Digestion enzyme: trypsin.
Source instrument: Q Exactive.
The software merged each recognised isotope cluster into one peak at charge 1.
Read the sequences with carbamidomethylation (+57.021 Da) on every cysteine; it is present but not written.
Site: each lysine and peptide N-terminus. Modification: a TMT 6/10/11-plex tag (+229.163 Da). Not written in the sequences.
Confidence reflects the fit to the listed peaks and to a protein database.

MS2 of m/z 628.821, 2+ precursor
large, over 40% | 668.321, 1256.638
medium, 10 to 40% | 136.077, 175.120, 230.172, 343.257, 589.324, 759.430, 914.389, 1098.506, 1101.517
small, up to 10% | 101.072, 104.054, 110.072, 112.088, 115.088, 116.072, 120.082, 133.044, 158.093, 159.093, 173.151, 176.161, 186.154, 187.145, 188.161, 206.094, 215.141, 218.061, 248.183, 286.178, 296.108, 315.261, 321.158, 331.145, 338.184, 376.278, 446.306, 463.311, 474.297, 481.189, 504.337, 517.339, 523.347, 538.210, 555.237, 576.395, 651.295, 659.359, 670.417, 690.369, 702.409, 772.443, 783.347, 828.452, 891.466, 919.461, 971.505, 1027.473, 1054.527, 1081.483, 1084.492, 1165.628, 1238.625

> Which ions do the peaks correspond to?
{"M immonium": 104.054, "R-NH3 immonium": 112.088, "C(cam) immonium": 133.044, "Y immonium": 136.077, "y1-NH3+": 158.093, "y1+": 175.120, "int GC": 218.061, "tag ion": 230.172, "a1+": 315.261, "y2-NH3+": 321.158, "int LGC": 331.145, "y2+": 338.184, "b1+": 343.257, "a2+": 446.306, "b2+": 474.297, "y3-NH3+": 481.189, "y4-NH3+": 538.210, "y4+": 555.237, "b3+": 589.324, "y5-NH3+": 651.295, "y5+": 668.321, "b4+": 702.409, "b5+": 759.430, "y6+": 783.347, "a6+": 891.466, "y7+": 914.389, "b6+": 919.461, "parent+": 1256.638}

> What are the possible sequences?
LMDLGCYR
Confidence: 99%

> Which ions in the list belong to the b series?
b1, b2, b3, b4, b5 and b6.